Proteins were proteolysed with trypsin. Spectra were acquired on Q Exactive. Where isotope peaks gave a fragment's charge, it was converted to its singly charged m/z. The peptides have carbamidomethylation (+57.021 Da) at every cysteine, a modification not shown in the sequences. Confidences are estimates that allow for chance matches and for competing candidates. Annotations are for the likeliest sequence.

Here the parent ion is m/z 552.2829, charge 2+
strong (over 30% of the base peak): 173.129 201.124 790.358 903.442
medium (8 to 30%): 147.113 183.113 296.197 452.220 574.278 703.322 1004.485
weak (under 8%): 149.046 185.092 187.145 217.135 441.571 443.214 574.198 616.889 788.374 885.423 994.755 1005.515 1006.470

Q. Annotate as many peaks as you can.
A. y1 at 147.113, y6 at 574.278, y7 at 703.322, y8 at 790.358, y9 at 903.442, y9++ at 452.220, y10 at 1004.485, b2 at 201.124, y4-NH3 at 443.214, y9-H2O at 885.423, b2-H2O at 183.113, b3-H2O at 296.197, a2 at 173.129, internal-PS at 185.092

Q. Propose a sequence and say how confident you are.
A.
* VTISEGGPSEK | 99%

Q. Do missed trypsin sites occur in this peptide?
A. None present.

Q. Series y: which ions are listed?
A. y1, y6, y7, y8, y9 and y10.